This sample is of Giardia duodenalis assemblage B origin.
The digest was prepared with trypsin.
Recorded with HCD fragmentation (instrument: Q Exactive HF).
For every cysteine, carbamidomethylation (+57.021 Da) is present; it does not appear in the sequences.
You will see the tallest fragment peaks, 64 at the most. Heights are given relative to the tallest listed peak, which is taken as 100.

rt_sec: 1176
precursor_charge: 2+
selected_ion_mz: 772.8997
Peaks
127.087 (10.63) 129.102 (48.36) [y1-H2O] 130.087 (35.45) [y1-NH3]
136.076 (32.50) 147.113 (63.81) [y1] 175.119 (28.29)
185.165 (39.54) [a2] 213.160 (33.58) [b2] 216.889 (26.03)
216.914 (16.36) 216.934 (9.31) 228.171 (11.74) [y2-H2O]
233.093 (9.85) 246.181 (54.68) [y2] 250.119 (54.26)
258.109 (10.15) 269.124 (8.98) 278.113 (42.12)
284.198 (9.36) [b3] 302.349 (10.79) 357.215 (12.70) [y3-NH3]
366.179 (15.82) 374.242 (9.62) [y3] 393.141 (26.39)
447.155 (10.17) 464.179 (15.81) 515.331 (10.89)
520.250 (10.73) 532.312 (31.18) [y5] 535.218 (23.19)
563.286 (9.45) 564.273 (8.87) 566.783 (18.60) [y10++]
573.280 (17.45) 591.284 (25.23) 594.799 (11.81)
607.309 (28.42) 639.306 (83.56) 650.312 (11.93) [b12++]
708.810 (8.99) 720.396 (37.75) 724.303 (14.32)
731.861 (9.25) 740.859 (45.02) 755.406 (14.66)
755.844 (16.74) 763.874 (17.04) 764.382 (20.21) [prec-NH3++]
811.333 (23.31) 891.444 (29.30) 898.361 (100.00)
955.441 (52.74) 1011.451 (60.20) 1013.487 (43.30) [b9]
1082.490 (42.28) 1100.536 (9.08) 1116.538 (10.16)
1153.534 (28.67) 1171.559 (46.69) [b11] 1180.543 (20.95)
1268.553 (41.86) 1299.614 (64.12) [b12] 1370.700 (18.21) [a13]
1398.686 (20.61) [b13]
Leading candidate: VLAEVRDDDSAQVK
Certainty: firm, 99%
PTMs: none | Formula: C64H109N19O25 | Residues the ladder does not order: V1-L2, V5-D9, S10-A11
Probable co-eluting peptide: GPGGPPGAPGGPGGPM(+15.99)NR (2+), giving 175.119 -> y1, 269.124 -> b4, 366.179 -> b5, 520.250 -> b7, 591.284 -> b8, 955.441 -> y10